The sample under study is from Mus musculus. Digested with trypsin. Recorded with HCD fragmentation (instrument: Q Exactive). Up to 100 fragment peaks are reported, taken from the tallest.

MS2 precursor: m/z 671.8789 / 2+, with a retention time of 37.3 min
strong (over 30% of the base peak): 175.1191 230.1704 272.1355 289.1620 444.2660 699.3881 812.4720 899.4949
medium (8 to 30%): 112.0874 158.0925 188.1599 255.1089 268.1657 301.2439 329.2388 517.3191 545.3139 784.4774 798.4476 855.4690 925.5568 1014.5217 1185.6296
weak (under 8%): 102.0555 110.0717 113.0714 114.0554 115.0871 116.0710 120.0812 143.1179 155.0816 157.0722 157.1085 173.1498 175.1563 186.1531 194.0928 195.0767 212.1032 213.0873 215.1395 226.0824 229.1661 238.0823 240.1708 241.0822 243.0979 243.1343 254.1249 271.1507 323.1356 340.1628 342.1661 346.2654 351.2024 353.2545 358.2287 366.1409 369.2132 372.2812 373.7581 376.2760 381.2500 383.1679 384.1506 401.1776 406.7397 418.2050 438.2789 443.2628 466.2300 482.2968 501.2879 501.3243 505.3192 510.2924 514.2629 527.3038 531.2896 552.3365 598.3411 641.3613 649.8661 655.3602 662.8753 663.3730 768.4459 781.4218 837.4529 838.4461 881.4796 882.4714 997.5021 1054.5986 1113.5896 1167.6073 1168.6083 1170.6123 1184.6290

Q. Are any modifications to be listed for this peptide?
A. Yes. Mods: a TMT 6/10/11-plex tag on the N-terminus.

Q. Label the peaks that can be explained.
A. 102.0555 immonium E | 112.0874 immonium R-NH3 | 155.0816 int(PG) | 157.1085 y(1)-H2O | 158.0925 y(1)-NH3 | 175.1191 y(1) | 215.1395 int(IE-CO) | 230.1704 cleaved tag | 243.1343 int(IE) | 268.1657 int(PGI) | 271.1507 y(2)-H2O | 272.1355 y(2)-NH3 | 289.1620 y(2) | 301.2439 a(1) | 329.2388 b(1) | 351.2024 y(6)^2 | 369.2132 int(TPGI) | 381.2500 int(PGII) | 401.1776 y(3)-NH3 | 418.2050 y(3) | 444.2660 b(2) | 510.2924 int(PGIIE) | 514.2629 y(4)-NH3 | 517.3191 a(3) | 527.3038 b(3)-H2O | 531.2896 y(4) | 545.3139 b(3) | 662.8753 p-H2O^2 | 663.3730 p-NH3^2 | 699.3881 b(5) | 781.4218 y(7)-NH3 | 784.4774 a(6) | 798.4476 y(7) | 812.4720 b(6) | 881.4796 y(8)-H2O | 882.4714 y(8)-NH3 | 899.4949 y(8) | 925.5568 b(7) | 997.5021 y(9)-NH3 | 1014.5217 y(9) | 1054.5986 b(8)

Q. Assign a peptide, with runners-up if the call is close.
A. {"[TMT6plex]-VDTPGIIENR": "99%"}

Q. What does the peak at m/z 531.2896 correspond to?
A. Assignment for m/z 531.2896: y(4), i.e. the last 4 residues (IENR), charge 1+.

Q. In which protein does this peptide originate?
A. Sarcalumenin (Srl, Q7TQ48), residues 188 to 197.

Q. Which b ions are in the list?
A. b1, b2, b3, b5, b6, b7 and b8.